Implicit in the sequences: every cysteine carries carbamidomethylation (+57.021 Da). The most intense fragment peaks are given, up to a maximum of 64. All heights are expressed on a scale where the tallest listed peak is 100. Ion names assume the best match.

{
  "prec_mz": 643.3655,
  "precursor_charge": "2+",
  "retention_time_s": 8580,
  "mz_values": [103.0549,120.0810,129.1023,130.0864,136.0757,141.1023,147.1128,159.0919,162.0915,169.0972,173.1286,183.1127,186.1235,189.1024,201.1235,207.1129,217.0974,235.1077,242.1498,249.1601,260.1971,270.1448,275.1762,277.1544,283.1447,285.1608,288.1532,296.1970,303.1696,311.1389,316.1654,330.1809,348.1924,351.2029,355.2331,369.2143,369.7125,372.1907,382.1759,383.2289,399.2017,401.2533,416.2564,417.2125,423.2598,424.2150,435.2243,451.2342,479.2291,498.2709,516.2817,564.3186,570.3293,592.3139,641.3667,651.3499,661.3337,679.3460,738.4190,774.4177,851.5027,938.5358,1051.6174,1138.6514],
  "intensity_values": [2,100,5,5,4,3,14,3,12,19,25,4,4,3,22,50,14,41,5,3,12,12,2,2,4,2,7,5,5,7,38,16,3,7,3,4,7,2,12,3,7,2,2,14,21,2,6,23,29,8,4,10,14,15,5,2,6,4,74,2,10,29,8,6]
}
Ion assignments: 147.1128 is y1+ +K, 260.1971 is y2+ +L, 423.2598 is y3+ +Y, 570.3293 is y4+ +F, 641.3667 is y5+ +A, 738.4190 is y6+ +P, 369.7125 is y6++, 851.5027 is y7+ +L, 938.5358 is y8+ +S, 1051.6174 is y9+ +I, 1138.6514 is y10+ +S, 235.1077 is b2+ +FS, 348.1924 is b3+ +I, 435.2243 is b4+ +S, 129.1023 is y1-H2O+, 130.0864 is y1-NH3+, 217.0974 is b2-H2O+, 330.1809 is b3-H2O+, 417.2125 is b4-H2O+, 207.1129 is a2+, 141.1023 is internal PA-CO, 169.0972 is internal PA, 173.1286 is internal SI-CO, 183.1127 is internal SI-H2O, 201.1235 is internal SI, 249.1601 is internal YL-CO, 270.1448 is internal SIS-H2O, 277.1544 is internal YL, 283.1447 is internal FY-CO, 288.1532 is internal SIS, 311.1389 is internal FY, 316.1654 is internal PAF, 369.2143 is internal SLPA, 382.1759 is internal AFY, 479.2291 is internal PAFY, 592.3139 is internal PAFYL, 120.0810 is immonium F, 136.0757 is immonium Y
Leading candidate: FSISLPAFYLK - 99%
Modified residues: none; Molecular formula: C65H96N12O15; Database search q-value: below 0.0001; Taxon: Caenorhabditis elegans

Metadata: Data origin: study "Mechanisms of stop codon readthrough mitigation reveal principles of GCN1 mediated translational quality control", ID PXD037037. The study covers Caenorhabditis elegans and Homo sapiens. Digestion: trypsin. MS2 spectra: HCD, acquired on Q Exactive HF.